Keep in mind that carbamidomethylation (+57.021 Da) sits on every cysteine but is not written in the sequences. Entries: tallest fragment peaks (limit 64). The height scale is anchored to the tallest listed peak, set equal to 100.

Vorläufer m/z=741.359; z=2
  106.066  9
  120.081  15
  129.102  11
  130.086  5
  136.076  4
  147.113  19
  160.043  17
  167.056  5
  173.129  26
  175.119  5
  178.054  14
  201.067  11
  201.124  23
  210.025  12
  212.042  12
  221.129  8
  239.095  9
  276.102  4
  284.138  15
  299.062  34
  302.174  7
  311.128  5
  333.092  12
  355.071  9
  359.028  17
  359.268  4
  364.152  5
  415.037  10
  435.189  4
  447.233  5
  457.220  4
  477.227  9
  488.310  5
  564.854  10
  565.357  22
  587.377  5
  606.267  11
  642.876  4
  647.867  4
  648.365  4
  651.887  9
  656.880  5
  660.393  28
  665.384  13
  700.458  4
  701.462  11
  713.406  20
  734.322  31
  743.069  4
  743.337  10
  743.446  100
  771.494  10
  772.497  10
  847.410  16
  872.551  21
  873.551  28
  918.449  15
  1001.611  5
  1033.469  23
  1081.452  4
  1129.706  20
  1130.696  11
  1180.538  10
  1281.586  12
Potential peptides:
* SITFDAIQEACAR 99%
Chemical formula: C62H100N18O22S
Measured neutral mass: 1480.703 Da
Termini: one end was not made by the enzyme
Peak identities: 120.081 immonium F, 173.129 a2+, 175.119 y1+, 201.124 b2+, 302.174 b3+, 364.152 internal TFD, 435.189 internal TFDA, 477.227 y4+, 606.267 y5+, 734.322 y6+, 847.410 y7+, 918.449 y8+, 1033.469 y9+, 1180.538 y10+, 1281.586 y11+

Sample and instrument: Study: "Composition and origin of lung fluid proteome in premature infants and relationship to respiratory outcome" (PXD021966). The specimen is from Homo sapiens. Recorded for this sample: material: tracheal aspirate; clinical group: intubated premature infant with lung injury. Proteins were cut into peptides with trypsin. How were the spectra acquired? On Q Exactive, using HCD.